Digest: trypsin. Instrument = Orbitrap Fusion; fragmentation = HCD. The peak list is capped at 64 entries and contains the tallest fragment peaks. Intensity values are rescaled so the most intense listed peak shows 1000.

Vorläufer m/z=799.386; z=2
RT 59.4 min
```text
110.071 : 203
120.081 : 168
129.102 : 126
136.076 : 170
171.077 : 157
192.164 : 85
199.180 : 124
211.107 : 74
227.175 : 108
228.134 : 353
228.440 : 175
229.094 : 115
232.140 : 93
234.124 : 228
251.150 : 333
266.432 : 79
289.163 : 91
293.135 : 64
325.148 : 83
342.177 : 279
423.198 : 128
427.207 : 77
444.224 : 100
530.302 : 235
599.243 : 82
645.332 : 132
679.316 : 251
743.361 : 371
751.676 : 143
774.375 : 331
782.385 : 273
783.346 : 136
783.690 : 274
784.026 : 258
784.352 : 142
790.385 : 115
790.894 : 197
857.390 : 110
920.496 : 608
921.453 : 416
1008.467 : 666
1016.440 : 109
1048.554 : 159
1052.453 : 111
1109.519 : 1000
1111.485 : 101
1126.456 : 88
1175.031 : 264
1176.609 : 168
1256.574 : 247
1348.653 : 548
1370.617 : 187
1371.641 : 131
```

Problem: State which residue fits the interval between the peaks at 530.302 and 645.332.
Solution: Observed difference: 115.030. Matching residue: aspartate (D). Residue mass: 115.027.

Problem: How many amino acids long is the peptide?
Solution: A total of 13 residues.

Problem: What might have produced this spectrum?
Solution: LNNFTSFEDQLNR
Reliability: near certain, 99%

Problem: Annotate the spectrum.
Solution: {"289.163": "y(2)", "530.302": "y(4)", "645.332": "y(5)", "774.375": "y(6)", "921.453": "y(7)", "1008.467": "y(8)", "1109.519": "y(9)", "1256.574": "y(10)", "1370.617": "y(11)", "228.134": "b(2)", "342.177": "b(3)", "211.107": "b(2)-NH3", "325.148": "b(3)-NH3", "790.385": "prec-H2O++", "120.081": "immonium F", "790.894": "prec-H2O++ M+1"}

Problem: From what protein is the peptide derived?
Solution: 2'-5'-oligoadenylate synthase 1A (Oas1a, Q05961), residues 83 to 95.